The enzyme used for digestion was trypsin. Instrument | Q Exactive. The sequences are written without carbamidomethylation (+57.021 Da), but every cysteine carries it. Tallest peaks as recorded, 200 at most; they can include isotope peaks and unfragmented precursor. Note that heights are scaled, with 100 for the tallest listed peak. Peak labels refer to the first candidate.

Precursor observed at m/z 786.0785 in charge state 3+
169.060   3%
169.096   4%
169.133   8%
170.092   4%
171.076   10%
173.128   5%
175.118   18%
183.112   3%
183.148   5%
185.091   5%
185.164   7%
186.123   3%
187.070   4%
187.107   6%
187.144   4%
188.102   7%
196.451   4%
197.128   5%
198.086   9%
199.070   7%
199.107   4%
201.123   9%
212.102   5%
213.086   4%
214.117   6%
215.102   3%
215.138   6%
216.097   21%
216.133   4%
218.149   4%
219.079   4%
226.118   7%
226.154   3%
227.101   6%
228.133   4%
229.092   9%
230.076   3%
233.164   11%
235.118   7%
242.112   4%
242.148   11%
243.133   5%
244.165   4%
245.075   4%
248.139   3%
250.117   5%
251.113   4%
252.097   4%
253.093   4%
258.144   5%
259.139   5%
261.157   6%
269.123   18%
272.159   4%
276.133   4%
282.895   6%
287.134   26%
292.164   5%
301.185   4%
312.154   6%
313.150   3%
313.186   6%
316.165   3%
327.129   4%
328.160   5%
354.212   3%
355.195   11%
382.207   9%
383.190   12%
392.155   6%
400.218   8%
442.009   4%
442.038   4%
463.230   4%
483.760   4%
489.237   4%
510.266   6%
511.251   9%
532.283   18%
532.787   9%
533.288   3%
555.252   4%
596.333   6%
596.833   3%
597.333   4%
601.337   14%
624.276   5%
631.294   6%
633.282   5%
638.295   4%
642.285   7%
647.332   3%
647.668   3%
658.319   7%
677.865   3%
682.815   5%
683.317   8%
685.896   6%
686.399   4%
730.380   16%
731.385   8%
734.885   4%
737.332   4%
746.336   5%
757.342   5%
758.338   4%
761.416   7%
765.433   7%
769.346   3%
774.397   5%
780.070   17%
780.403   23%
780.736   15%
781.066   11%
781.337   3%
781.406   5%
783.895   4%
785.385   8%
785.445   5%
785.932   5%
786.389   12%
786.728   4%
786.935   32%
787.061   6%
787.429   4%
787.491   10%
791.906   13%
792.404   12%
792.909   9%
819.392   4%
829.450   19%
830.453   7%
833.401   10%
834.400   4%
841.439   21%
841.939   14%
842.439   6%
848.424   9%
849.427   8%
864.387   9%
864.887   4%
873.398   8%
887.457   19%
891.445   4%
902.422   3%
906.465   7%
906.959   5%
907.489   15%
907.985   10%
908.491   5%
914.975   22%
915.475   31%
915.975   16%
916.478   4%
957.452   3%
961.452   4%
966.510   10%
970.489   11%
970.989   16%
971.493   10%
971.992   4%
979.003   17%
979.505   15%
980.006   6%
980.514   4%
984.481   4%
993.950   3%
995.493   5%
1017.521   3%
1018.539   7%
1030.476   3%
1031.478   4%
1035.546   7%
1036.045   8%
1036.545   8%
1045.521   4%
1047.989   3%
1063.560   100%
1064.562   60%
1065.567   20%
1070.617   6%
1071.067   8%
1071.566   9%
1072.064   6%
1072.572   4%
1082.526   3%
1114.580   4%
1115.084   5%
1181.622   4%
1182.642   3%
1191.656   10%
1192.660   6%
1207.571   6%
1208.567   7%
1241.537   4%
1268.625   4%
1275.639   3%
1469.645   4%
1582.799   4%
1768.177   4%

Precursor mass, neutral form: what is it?
2355.214 Da [(m/z − 1.00728) × 3].

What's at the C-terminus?
That is arginine (R).

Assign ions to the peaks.
y1 +R 175.118
y5 601.337
y6 +E 730.380
y7 +V 829.450
y8 +H 966.510
y8(2+) 483.760
y9 +P 1063.560
y9(2+) 532.283
y10 +K 1191.656
y10(2+) 596.333
y11(2+) +Y 677.865
y12(2+) +N 734.885
y13 +N 1582.799
y13(2+) 791.906
y14(2+) +V 841.439
y15(2+) +F 914.975
y16(2+) +Q 979.003
y17(2+) +L 1035.546
y18(2+) +A 1071.067
y19(2+) +S 1114.580
b2 +QS 216.097
b3 +A 287.134
b4 +L 400.218
b11(2+) 647.332
b17(2+) 970.989
y15-NH3(2+) 906.465
y16-NH3(2+) 970.489
b2-H2O 198.086
b2-NH3 199.070
b3-H2O 269.123
b4-H2O 382.207
b4-NH3 383.190
b5-H2O 510.266
b5-NH3 511.251
b6-NH3 658.319
b9-H2O 984.481
b11-H2O 1275.639
a2 188.102
a3 259.139
p-H2O(3+) 780.070
int(EG-H2O) 169.060
int(VN-CO) 186.123
int(EG) 187.070
int(VN) 214.117
int(KP) 226.154
int(NN) 229.092
int(PH) 235.118
int(LQ) 242.148
int(QF-CO) 248.139
int(SAL) 272.159
int(QF) 276.133
int(YK) 292.164
int(ALQ) 313.186
int(VNN) 328.160
int(NNY) 392.155
int(PHVE) 463.230
y9(2+) isotope 532.787
y9(2+) 2nd isotope 533.288
y10(2+) isotope 596.833
y10(2+) 2nd isotope 597.333
y6 isotope 731.385
p-H2O(3+) isotope 780.403
p-H2O(3+) 2nd isotope 780.736
p-H2O(3+) 3rd isotope 781.066
y13(2+) isotope 792.404
y13(2+) 2nd isotope 792.909
y7 isotope 830.453
y14(2+) isotope 841.939
y14(2+) 2nd isotope 842.439
y15-NH3(2+) isotope 906.959
y15(2+) isotope 915.475
y15(2+) 2nd isotope 915.975
y15(2+) 3rd isotope 916.478
b17(2+) isotope 971.493
b17(2+) 2nd isotope 971.992
y16(2+) isotope 979.505
y16(2+) 2nd isotope 980.006
y16(2+) 3rd isotope 980.514
y17(2+) isotope 1036.045
y17(2+) 2nd isotope 1036.545
y9 isotope 1064.562
y9 2nd isotope 1065.567
y18(2+) isotope 1071.566
y18(2+) 2nd isotope 1072.064
y18(2+) 3rd isotope 1072.572
y19(2+) isotope 1115.084
y10 isotope 1192.660

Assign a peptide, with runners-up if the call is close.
{"QSALQFVNNYKPHVEGQQIR": "99%"}

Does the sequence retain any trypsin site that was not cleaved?
No, none.

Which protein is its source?
G domain-containing protein (LOC115574117, A0A671TX47), residues 53 to 72.